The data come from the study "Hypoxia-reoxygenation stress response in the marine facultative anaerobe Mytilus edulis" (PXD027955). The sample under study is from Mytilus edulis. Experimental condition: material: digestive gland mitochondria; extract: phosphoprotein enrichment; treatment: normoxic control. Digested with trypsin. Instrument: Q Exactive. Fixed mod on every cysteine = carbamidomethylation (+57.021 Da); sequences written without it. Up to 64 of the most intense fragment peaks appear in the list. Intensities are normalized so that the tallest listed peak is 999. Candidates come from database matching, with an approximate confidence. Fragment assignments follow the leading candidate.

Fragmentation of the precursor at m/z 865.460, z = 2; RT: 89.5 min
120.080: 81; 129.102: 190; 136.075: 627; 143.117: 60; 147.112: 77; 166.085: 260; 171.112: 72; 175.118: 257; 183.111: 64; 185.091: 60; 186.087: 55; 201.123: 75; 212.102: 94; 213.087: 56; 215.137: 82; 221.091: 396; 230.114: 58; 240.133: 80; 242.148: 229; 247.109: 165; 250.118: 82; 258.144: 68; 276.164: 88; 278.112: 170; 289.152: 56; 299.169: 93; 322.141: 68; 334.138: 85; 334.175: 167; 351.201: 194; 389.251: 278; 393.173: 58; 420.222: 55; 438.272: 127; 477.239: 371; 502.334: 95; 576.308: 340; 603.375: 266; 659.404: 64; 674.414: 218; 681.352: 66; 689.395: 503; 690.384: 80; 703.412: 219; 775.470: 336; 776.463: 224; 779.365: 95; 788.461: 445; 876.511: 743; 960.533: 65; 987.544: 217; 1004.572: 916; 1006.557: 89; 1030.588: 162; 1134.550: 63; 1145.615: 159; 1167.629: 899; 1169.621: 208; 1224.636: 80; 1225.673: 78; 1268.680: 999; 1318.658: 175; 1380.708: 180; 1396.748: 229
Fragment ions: y1 = 175.118, y2 = 276.164, y3 = 389.251, y4 = 502.334, y5 = 603.375, y6 = 674.414, y7 = 775.470, y8 = 876.511, y9 = 1004.572, y10 = 1167.629, y11 = 1268.680, y12 = 1396.748, b2 = 221.091, b3 = 334.175, y9-17 = 987.544, internal GL-28 = 143.117, internal GL = 171.112, internal QT-18 = 212.102, internal TI = 215.137, internal QT = 230.114, internal LQ = 242.148, internal GLQ = 299.169, internal QTY = 393.173, imm Y = 136.075
First choice: YGLQTYQTTATILTR (99%)
PTMs: none
Chemical formula: C77H124N20O25
Explained intensity: 57%
Cleavages seen: 13 of 14
Protein match: KY-like immunoglobulin-like domain-containing protein (MEDL_2362, A0A8S3PSQ7)
Neutral mass: 1728.905 Da